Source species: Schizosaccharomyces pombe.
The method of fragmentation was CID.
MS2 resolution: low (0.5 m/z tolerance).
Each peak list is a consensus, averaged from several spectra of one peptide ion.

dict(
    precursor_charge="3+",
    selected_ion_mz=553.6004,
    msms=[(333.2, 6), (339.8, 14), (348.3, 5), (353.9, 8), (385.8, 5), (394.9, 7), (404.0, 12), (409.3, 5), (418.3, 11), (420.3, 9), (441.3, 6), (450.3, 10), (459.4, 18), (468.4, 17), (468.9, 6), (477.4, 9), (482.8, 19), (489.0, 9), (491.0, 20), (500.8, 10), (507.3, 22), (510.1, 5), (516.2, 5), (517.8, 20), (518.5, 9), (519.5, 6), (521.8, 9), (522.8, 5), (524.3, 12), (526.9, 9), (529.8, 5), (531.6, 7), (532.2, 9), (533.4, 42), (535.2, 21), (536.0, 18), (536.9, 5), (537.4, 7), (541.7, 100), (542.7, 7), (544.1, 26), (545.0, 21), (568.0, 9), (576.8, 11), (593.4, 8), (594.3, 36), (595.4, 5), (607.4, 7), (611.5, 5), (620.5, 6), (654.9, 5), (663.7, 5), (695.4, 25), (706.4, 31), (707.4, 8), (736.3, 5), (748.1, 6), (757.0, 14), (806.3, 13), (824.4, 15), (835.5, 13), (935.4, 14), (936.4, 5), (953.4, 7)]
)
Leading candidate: LGHADLVEETSSSGEK, 99%
Mods: none
Elemental formula: C68H111N19O29
Theoretical neutral mass: 1657.7795 Da
Protein's organism: Schizosaccharomyces pombe
Residues whose order the peaks leave open: L1-L6, G14-E15
Peak labels: 333.2 = y3, 348.3 = y7(2+), 353.9 = b7(2+), 409.3 = b8-18(2+), 418.3 = b8(2+), 420.3 = y4, 468.4 = y9-18(2+), 477.4 = y9(2+), 482.8 = b9(2+), 507.3 = y5, 524.3 = b10-18(2+), 526.9 = y10(2+), 533.4 = b10(2+), 568.0 = b11-18(2+), 576.8 = b11(2+), 594.3 = y6, 595.4 = y6 13C, 607.4 = b6, 620.5 = b12(2+), 695.4 = y7, 706.4 = b7, 707.4 = b7 13C, 757.0 = b15(2+), 824.4 = y8, 835.5 = b8, 935.4 = y9-18, 953.4 = y9